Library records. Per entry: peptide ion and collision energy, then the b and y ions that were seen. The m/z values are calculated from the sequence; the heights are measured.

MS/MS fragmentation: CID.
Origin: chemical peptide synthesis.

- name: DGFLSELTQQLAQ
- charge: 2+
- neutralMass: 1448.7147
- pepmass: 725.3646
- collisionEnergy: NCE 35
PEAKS
218.114 (10) [y2]
320.124 (11) [b3]
331.198 (12) [y3]
433.208 (10) [b4]
459.256 (31) [y4]
520.240 (8) [b5]
587.315 (32) [y5]
649.283 (23) [b6]
688.362 (57) [y6]
762.367 (46) [b7]
801.446 (33) [y7]
863.415 (30) [b8]
930.489 (16) [y8]
991.473 (38) [b9]
1017.521 (35) [y9]
1119.532 (27) [b10]
1130.605 (5) [y10]
1232.616 (55) [b11]
1303.653 (100) [b12]
END

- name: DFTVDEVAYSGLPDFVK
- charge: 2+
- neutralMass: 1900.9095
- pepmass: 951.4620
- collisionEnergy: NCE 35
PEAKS
393.250 (5) [y3]
431.737 (3) [y8(2+)]
463.219 (1) [b4]
508.277 (2) [y4]
578.246 (2) [b5]
605.329 (100) [y5]
662.843 (2) [y12(2+)]
707.288 (3) [b6]
718.413 (17) [y6]
720.356 (1) [y13(2+)]
769.891 (4) [y14(2+)]
775.435 (42) [y7]
806.357 (11) [b7]
820.414 (3) [y15(2+)]
862.467 (40) [y8]
877.394 (19) [b8]
1025.530 (38) [y9]
1040.457 (22) [b9]
1096.567 (35) [y10]
1127.489 (20) [b10]
1184.511 (7) [b11]
1195.636 (10) [y11]
1297.595 (56) [b12]
1324.678 (3) [y12]
1394.647 (1) [b13]
1439.705 (8) [y13]
1509.674 (2) [b14]
1538.774 (1) [y14]
1656.743 (3) [b15]
1755.811 (7) [b16]
END

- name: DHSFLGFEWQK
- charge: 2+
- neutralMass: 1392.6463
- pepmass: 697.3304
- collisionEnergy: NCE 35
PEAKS
253.093 (54) [b2]
340.125 (15) [b3]
402.687 (8) [b7(2+)]
454.237 (8) [y7(2+)]
461.251 (31) [y3]
487.194 (23) [b4]
560.248 (8) [b9(2+)]
590.293 (54) [y4]
600.278 (54) [b5]
624.278 (23) [b10(2+)]
639.817 (38) [y10(2+)]
657.299 (46) [b6]
737.362 (15) [y5]
794.383 (92) [y6]
804.367 (23) [b7]
907.467 (62) [y7]
933.410 (38) [b8]
1054.536 (69) [y8]
1119.489 (23) [b9]
1141.568 (100) [y9]
1247.548 (31) [b10]
END

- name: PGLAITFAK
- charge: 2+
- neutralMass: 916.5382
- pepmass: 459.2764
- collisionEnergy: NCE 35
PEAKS
147.113 (6) [y1]
155.081 (32) [b2]
218.150 (7) [y2]
268.166 (40) [b3]
339.203 (37) [b4]
365.218 (11) [y3]
382.239 (2) [y7(2+)]
452.287 (17) [b5]
466.266 (30) [y4]
553.334 (6) [b6]
579.350 (69) [y5]
650.387 (100) [y6]
700.403 (5) [b7]
763.471 (58) [y7]
771.440 (8) [b8]
820.493 (80) [y8]
END

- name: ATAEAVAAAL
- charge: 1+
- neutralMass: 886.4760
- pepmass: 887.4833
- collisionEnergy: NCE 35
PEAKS
444.209 (2) [b5]
515.319 (4) [y6]
543.277 (6) [b6]
614.314 (12) [b7]
644.361 (2) [y7]
685.352 (47) [b8]
715.398 (2) [y8]
756.389 (100) [b9]
816.446 (5) [y9]
END

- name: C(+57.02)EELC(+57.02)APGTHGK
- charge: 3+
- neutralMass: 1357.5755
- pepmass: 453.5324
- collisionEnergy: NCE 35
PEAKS
204.134 (3) [y2]
290.081 (17) [b2]
298.661 (71) [y6(2+)]
334.180 (10) [y7(2+)]
341.193 (2) [y3]
414.195 (11) [y8(2+)]
419.123 (6) [b3]
442.241 (5) [y4]
470.737 (8) [y9(2+)]
499.262 (12) [y5]
532.207 (11) [b4]
535.258 (16) [y10(2+)]
578.232 (11) [b10(2+)]
596.315 (100) [y6]
599.780 (4) [y11(2+)]
606.742 (1) [b11(2+)]
667.352 (10) [y7]
692.238 (18) [b5]
763.275 (13) [b6]
827.383 (1) [y8]
END

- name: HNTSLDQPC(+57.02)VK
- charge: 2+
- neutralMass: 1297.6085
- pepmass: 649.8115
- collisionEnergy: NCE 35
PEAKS
246.181 (3) [y2]
252.109 (48) [b2]
353.157 (11) [b3]
398.683 (2) [b7(2+)]
406.212 (5) [y3]
440.189 (3) [b4]
447.209 (2) [b8(2+)]
503.265 (58) [y4]
527.225 (3) [b9(2+)]
553.273 (9) [b5]
581.282 (5) [y10(2+)]
631.323 (85) [y5]
668.300 (92) [b6]
746.350 (21) [y6]
796.358 (41) [b7]
859.434 (14) [y7]
946.466 (35) [y8]
1047.514 (100) [y9]
1053.442 (8) [b9]
1152.510 (14) [b10]
1161.557 (55) [y10]
END

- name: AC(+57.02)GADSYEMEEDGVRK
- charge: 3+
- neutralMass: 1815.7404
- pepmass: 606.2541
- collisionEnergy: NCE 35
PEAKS
232.075 (4) [b2]
671.801 (3) [y11(2+)]
729.314 (7) [y12(2+)]
764.833 (6) [y13(2+)]
793.344 (100) [y14(2+)]
873.359 (2) [y15(2+)]
END

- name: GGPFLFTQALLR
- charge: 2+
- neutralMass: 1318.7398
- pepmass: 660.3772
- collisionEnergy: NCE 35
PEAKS
212.103 (1) [b3]
288.203 (16) [y2]
359.171 (8) [b4]
401.287 (13) [y3]
472.255 (60) [b5]
600.383 (36) [y5]
603.356 (48) [y10(2+)]
619.324 (23) [b6]
631.866 (9) [y11(2+)]
701.430 (33) [y6]
720.372 (6) [b7]
848.430 (100) [b8]
919.467 (10) [b9]
961.583 (22) [y8]
1032.551 (20) [b10]
1108.651 (3) [y9]
1145.635 (15) [b11]
END

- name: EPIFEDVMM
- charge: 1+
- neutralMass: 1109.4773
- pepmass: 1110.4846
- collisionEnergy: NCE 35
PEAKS
487.255 (16) [b4]
616.298 (8) [b5]
624.237 (2) [y5]
731.325 (13) [b6]
771.305 (12) [y6]
830.393 (100) [b7]
884.389 (4) [y7]
961.434 (84) [b8]
981.442 (2) [y8]
END

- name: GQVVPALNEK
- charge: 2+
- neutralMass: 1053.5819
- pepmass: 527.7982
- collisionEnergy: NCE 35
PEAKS
186.087 (19) [b2]
285.156 (34) [b3]
336.190 (1) [y6(2+)]
384.224 (43) [b4]
390.198 (2) [y3]
665.398 (2) [b7]
671.372 (100) [y6]
770.441 (40) [y7]
869.509 (28) [y8]
END